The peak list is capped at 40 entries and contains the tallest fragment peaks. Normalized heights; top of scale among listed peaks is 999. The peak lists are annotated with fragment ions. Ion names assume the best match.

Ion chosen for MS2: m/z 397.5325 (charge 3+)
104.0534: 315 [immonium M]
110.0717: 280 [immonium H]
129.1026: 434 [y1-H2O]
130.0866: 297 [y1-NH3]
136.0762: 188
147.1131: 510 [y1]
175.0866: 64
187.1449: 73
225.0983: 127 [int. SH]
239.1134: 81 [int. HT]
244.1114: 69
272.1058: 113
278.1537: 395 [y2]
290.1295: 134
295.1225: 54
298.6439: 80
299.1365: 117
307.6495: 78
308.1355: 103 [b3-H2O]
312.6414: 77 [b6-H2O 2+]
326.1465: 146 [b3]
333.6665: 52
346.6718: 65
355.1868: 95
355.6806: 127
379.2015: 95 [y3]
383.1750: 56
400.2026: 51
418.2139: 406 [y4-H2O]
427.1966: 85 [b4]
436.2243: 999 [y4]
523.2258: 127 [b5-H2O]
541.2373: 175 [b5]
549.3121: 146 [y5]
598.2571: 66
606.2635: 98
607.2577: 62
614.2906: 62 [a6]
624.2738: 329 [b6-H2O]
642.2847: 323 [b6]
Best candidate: TSHTNTIGTMK (99%)
Modifications: none
Elemental formula: C48H83N15O18S
Theoretical neutral mass: 1189.5761 Da
Mass error: -0.4 ppm
Backbone bonds with an ion: 8 of 10
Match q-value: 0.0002
Source protein: Gametocyte surface protein P230 (PFS230, P68874)
Location: 2019-2029

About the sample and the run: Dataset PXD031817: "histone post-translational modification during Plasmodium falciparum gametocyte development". Biological source: Plasmodium falciparum 3D7. Sample details: strain: 3D7; material: gametocytes; extract: acid-extracted histones, in-gel digest. The proteins had been digested by trypsin. Data acquired on Q Exactive Plus.